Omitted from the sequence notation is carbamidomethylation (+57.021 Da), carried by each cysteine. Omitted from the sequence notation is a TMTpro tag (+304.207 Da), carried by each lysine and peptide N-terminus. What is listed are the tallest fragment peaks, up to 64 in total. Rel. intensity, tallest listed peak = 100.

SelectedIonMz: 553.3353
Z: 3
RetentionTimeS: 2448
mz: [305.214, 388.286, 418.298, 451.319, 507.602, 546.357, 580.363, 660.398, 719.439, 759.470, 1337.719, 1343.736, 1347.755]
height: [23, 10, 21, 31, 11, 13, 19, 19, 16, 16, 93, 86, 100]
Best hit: LQNVYREK (confident, 99%)
PTMs: only the fixed ones
Elemental formula: C62[13C]14H126N16[15N]4O20
Precursor mass error: +1.9 ppm
Intensity explained: 34%
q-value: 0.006
Protein match: NEDD8-activating enzyme E1 regulatory subunit (NAE1, Q13564)
Precursor neutral mass: 1656.984 Da
Stretches of unproven order: Y5-R6
Assigned peaks: intact tag 305.21; b1 418.30; y1 451.32; b2 546.36; y2 580.36; b3 660.40; y3-17 719.44; b4 759.47

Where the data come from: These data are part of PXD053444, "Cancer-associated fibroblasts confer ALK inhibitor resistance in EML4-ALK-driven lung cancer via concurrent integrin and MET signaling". This one is from Homo sapiens. Urea lysis, reduction/alkylation, Lys-C digestion, TMTpro 16-plex labelling, pooling, high-pH reversed-phase fractionation into 24 concatenated fractions; nanoLC C18 120-min gradient, Q Exactive HF-X, top-20 DDA. Experimental condition: run type: fraction series; extract: whole proteome (no phospho-enrichment); tmt channels: vehicle (DMSO) or ALK inhibitor (AL1), monoculture or coculture with fibroblasts, 4 replicates each; fraction: 20.